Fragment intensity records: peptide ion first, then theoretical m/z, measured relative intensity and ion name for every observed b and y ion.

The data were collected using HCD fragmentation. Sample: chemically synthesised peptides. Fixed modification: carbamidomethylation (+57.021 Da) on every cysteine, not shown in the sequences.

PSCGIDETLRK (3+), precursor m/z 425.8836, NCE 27
'147.113': 8 <y1> / '185.092': 16 <b2> / '208.653': 2 <y3^2+> / '259.176': 23 <y4^2+> / '303.214': 11 <y2> /
'323.698': 20 <y5^2+> / '345.123': 8 <b3> / '381.211': 23 <y6^2+> / '402.144': 39 <b4> / '416.298': 33 <y3> /
'437.753': 3 <y7^2+> / '466.264': 19 <y8^2+> / '515.228': 18 <b5> / '517.346': 52 <y4> / '546.279': 48 <y9^2+> /
'565.269': 3 <b10^2+> / '589.795': 100 <y10^2+> / '630.255': 30 <b6> / '646.388': 30 <y5> / '759.298': 4 <b7> /
'761.415': 48 <y6> / '860.345': 1 <b8> / '874.499': 5 <y7> / '931.521': 22 <y8>

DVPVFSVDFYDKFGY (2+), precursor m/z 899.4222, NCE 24
'182.081': 4 <y1> / '215.103': 5 <b2> / '239.103': 8 <y2> / '312.155': 7 <b3> / '386.171': 4 <y3> /
'411.224': 7 <b4> / '514.266': 3 <y4> / '558.292': 6 <b5> / '629.293': 4 <y5> / '645.324': 5 <b6> /
'694.314': 1 <y11^2+> / '706.840': 1 <b12^2+> / '743.848': 1 <y12^2+> / '744.393': 1 <b7> / '780.374': 1 <b13^2+> /
'792.374': 100 <y13^2+> / '808.885': 2 <b14^2+> / '841.909': 1 <y14^2+> / '859.420': 1 <b8> / '939.425': 4 <y7> /
'1006.488': 1 <b9> / '1054.452': 8 <y8> / '1153.520': 3 <y9> / '1169.551': 1 <b10> / '1240.552': 8 <y10> /
'1284.578': 1 <b11> / '1387.620': 8 <y11> / '1412.673': 1 <b12> / '1486.689': 1 <y12> / '1559.742': 2 <b13> /
'1583.742': 4 <y13> / '1616.763': 1 <b14>

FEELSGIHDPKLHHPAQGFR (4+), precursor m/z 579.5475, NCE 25
'175.119': 2 <y1> / '277.118': 38 <b2> / '338.182': 14 <y6^2+> / '379.209': 1 <y3> / '406.161': 11 <b3> /
'406.712': 5 <y7^2+> / '429.907': 26 <y11^3+> / '457.224': 1 <b8^2+> / '468.249': 1 <y12^3+> / '475.241': 1 <y8^2+> /
'507.267': 2 <y4> / '513.936': 4 <y13^3+> / '514.738': 3 <b9^2+> / '519.245': 3 <b4> / '531.783': 2 <y9^2+> /
'547.611': 6 <b14^3+> / '551.630': 1 <y14^3+> / '570.638': 7 <y15^3+> / '578.305': 1 <y5> / '579.962': 25 <b15^3+> /
'599.648': 29 <y16^3+> / '603.641': 2 <b16^3+> / '627.312': 1 <b11^2+> / '637.343': 26 <y17^3+> / '644.357': 14 <y11^2+> /
'675.357': 18 <y6> / '680.357': 100 <y18^3+> / '683.854': 2 <b12^2+> / '701.871': 3 <y12^2+> / '723.371': 27 <y19^3+> /
'770.400': 4 <y13^2+> / '812.416': 2 <y7> / '820.913': 4 <b14^2+> / '1028.468': 5 <b9>

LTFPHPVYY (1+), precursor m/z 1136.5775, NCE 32
'215.139': 5 <b2> / '345.145': 81 <y2> / '362.207': 7 <b3> / '444.213': 3 <y3> / '459.260': 19 <b4> /
'541.266': 100 <y4> / '596.319': 84 <b5> / '678.325': 17 <y5> / '693.372': 17 <b6> / '775.377': 52 <y6> /
'792.440': 28 <b7> / '922.446': 11 <y7> / '955.504': 16 <b8>

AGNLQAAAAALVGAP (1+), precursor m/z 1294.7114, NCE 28
'356.193': 7 <b4> / '484.251': 17 <b5> / '555.289': 15 <b6> / '626.326': 19 <b7> / '697.363': 33 <b8> /
'768.400': 56 <b9> / '839.437': 100 <b10> / '952.521': 73 <b11> / '1051.589': 34 <b12> / '1108.611': 35 <b13> /
'1179.648': 23 <b14>

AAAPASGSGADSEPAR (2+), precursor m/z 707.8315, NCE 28
'143.081': 5 <b2> / '175.119': 1 <y1> / '214.119': 5 <b3> / '311.171': 2 <b4> / '343.209': 5 <y3> /
'382.208': 2 <b5> / '469.241': 2 <b6> / '559.283': 3 <y5> / '601.276': 100 <y13^2+> / '613.294': 2 <b8> /
'636.794': 25 <y14^2+> / '674.310': 3 <y6> / '802.369': 5 <y8> / '889.401': 4 <y9> / '946.422': 10 <y10> /
'1033.454': 11 <y11> / '1104.492': 5 <y12> / '1201.544': 9 <y13> / '1272.582': 1 <y14>

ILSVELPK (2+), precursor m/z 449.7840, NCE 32
'147.113': 21 <y1> / '227.175': 21 <b2> / '244.166': 100 <y2> / '314.207': 3 <b3> / '357.250': 16 <y3> /
'486.292': 10 <y4> / '542.318': 3 <b5> / '585.361': 8 <y5> / '672.393': 94 <y6> / '785.477': 30 <y7>

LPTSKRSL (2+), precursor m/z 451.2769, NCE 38
'132.102': 1 <y1> / '211.144': 5 <b2> / '219.134': 1 <y2> / '252.169': 1 <y4^2+> / '295.685': 3 <y5^2+> /
'312.192': 1 <b3> / '346.208': 10 <y6^2+> / '375.235': 5 <y3> / '385.730': 6 <b7^2+> / '394.735': 42 <y7^2+> /
'503.330': 10 <y4> / '590.362': 58 <y5> / '691.410': 100 <y6> / '770.452': 4 <b7> / '788.462': 34 <y7>